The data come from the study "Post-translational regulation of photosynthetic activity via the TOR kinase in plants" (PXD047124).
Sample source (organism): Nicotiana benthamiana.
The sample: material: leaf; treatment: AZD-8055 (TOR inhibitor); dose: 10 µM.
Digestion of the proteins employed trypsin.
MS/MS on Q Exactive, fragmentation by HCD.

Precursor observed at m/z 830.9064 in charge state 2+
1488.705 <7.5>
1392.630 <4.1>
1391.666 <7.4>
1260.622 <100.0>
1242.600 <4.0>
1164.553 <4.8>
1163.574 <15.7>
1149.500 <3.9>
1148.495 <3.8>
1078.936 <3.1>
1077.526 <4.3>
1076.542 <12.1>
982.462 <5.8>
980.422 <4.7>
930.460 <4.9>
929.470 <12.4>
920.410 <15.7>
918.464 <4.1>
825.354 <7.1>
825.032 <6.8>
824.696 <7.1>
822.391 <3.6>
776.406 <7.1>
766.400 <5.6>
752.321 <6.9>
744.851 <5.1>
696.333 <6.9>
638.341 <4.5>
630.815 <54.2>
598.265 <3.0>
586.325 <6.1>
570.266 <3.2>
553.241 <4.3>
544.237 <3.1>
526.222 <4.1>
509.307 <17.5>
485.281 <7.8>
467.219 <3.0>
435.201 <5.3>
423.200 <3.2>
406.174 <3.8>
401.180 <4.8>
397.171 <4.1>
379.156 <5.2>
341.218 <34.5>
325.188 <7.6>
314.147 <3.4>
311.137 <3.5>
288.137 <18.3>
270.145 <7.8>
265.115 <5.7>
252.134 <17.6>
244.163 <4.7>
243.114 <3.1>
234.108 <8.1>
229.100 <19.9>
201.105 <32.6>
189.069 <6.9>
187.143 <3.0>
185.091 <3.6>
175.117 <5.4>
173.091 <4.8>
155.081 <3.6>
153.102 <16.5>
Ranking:
#1 ATPMPSFYQEPAPPK (99%)
Theoretical neutral mass: 1659.7967 Da | Observed mass: 1659.798 Da | Residues the ladder does not order: A1-T2, P11-A12, P14-K15
Ion assignments:
1488.705 <7.5> (y13)
1392.630 <4.1> (?)
1391.666 <7.4> (y12)
1260.622 <100.0> (y11)
1242.600 <4.0> (y11-H2O)
1164.553 <4.8> (?)
1163.574 <15.7> (y10)
1149.500 <3.9> (?)
1148.495 <3.8> (?)
1078.936 <3.1> (?)
1077.526 <4.3> (?)
1076.542 <12.1> (y9)
982.462 <5.8> (?)
980.422 <4.7> (?)
930.460 <4.9> (?)
929.470 <12.4> (y8)
920.410 <15.7> (?)
918.464 <4.1> (?)
825.354 <7.1> (?)
825.032 <6.8> (?)
824.696 <7.1> (?)
822.391 <3.6> (prec-NH3²⁺)
776.406 <7.1> (?)
766.400 <5.6> (y7)
752.321 <6.9> (internal PSFYQE)
744.851 <5.1> (y13²⁺)
696.333 <6.9> (y12²⁺)
638.341 <4.5> (y6)
630.815 <54.2> (y11²⁺)
598.265 <3.0> (?)
586.325 <6.1> (?)
570.266 <3.2> (?)
553.241 <4.3> (?)
544.237 <3.1> (?)
526.222 <4.1> (?)
509.307 <17.5> (y5)
485.281 <7.8> (?)
467.219 <3.0> (?)
435.201 <5.3> (?)
423.200 <3.2> (?)
406.174 <3.8> (?)
401.180 <4.8> (b4)
397.171 <4.1> (?)
379.156 <5.2> (?)
341.218 <34.5> (y3)
325.188 <7.6> (?)
314.147 <3.4> (?)
311.137 <3.5> (internal FY)
288.137 <18.3> (?)
270.145 <7.8> (b3)
265.115 <5.7> (?)
252.134 <17.6> (b3-H2O)
244.163 <4.7> (y2)
243.114 <3.1> (?)
234.108 <8.1> (?)
229.100 <19.9> (internal PM)
201.105 <32.6> (internal PM-CO)
189.069 <6.9> (?)
187.143 <3.0> (?)
185.091 <3.6> (internal PS)
175.117 <5.4> (?)
173.091 <4.8> (b2)
155.081 <3.6> (b2-H2O)
153.102 <16.5> (?)